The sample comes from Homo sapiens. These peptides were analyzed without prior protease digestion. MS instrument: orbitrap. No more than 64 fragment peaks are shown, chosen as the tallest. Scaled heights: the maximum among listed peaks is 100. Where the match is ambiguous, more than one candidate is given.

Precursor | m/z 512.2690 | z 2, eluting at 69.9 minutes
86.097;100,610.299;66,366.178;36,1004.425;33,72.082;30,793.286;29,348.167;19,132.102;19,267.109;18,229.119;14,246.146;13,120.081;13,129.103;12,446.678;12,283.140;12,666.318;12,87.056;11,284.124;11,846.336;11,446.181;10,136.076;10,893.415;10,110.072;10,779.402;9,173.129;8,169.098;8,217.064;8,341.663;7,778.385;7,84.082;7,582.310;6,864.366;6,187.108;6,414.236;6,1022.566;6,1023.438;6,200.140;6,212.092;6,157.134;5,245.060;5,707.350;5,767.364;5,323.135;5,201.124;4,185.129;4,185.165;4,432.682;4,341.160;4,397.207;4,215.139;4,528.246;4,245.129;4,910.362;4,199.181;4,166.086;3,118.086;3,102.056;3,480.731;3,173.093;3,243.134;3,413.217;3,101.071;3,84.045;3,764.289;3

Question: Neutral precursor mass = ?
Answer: Using (m/z − 1.00728) × 2, the mass is 1022.523 Da.

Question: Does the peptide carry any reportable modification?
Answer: None.

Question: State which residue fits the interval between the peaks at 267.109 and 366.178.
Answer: Gap: 99.069 | Match: valine (V) | Residue mass: 99.068

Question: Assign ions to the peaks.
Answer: 132.102 -> y1 +I, 246.146 -> y2 +N, 414.236 -> y4 +PA, 267.109 -> b2 +HE, 366.178 -> b3 +V, 610.299 -> b5 +PF, 707.350 -> b6 +P, 778.385 -> b7 +A, 229.119 -> y2-17, 397.207 -> y4-17, 348.167 -> b3-18, 169.098 -> internal PA, 245.129 -> internal PF, 283.140 -> internal PAN, 413.217 -> internal PFPA, 72.082 -> imm. V, 84.045 -> imm. E-18, 86.097 -> imm. L/I, 87.056 -> imm. N, 102.056 -> imm. E, 110.072 -> imm. H, 120.081 -> imm. F

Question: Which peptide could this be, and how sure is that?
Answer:
* HEVPFPANI	0.99

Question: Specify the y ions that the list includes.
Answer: y1, y2 and y4.

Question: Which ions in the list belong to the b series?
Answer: b2, b3, b5, b6 and b7.